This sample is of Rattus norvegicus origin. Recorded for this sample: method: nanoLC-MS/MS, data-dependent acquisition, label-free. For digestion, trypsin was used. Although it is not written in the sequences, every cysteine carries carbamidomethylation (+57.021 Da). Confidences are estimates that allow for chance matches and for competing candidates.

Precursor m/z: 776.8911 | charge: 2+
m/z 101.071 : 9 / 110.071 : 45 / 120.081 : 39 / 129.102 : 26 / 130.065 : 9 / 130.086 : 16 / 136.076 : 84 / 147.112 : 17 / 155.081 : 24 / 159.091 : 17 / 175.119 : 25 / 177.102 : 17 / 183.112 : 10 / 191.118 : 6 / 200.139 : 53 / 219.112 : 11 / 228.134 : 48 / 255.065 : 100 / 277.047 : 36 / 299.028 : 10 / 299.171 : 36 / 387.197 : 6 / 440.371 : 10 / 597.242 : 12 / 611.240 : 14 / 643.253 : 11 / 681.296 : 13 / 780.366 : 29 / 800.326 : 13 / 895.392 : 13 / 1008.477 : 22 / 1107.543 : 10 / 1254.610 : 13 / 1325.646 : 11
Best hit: NIAFVIDVSGSMSGR
Certainty: 0.99
Alternative assignments: none close
PTMs: none | Elemental formula: C66H109N19O22S | Explained intensity: 38% | Cleavages seen: 8 of 14 | Species: Rattus norvegicus | Precursor neutral mass: 1551.768 Da | Stretches of unproven order: N1-I2, S9-G14
Labelled peaks:
200.139: a2
228.134: b2
120.081: immonium F
299.171: b3
780.366: y8
175.119: y1
1008.477: y10
895.392: y9
1254.610: y12
681.296: y7
1325.646: y13
1107.543: y11